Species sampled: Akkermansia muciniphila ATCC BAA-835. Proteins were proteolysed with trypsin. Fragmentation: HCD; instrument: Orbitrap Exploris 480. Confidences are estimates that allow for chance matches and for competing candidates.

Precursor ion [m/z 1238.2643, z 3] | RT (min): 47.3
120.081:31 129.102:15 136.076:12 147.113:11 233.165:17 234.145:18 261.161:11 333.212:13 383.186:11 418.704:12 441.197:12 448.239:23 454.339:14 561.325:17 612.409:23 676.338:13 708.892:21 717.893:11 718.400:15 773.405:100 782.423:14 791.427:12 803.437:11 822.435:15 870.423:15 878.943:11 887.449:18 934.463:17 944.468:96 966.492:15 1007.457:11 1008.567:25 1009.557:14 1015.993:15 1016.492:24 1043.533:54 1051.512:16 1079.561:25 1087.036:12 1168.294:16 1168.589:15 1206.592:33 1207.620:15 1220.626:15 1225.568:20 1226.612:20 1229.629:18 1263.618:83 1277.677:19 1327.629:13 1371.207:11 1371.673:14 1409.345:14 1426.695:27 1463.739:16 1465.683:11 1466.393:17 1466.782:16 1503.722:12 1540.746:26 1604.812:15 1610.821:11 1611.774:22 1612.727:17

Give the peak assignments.
y1 = 147.113 | y2 = 234.145 | y3 = 333.212 | y4 = 448.239 | y5 = 561.325 | y6 = 676.338 | y7 = 773.405 | y8 = 887.449 | y9 = 944.468 | y10 = 1043.533 | y11 = 1206.592 | y12 = 1263.618 | y13 = 1426.695 | y14 = 1540.746 | y15 = 1611.774 | b2 = 261.161 | b11 = 1079.561 | b13 = 1277.677 | b14 = 1463.739 | b15 = 1610.821 | b16(2+) = 870.423 | b17(2+) = 934.463 | b18(2+) = 1015.993 | b19(2+) = 1051.512 | b20(2+) = 1087.036 | b22(2+) = 1225.568 | y1-18 = 129.102 | a2 = 233.165 | internal PDLD = 441.197 | immonium F = 120.081 | immonium Y = 136.076 | b18(2+) M+1 = 1016.492

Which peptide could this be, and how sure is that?
IFGSVGSGFRAPTWFEQYAANYGYVGNPDLDVSK - 99%

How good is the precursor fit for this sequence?
m/z (calc) = 1238.2617; error = +2.1 ppm.

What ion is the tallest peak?
The ion y7 accounts for m/z 773.405: the last 7 residues (PDLDVSK), charge 1+.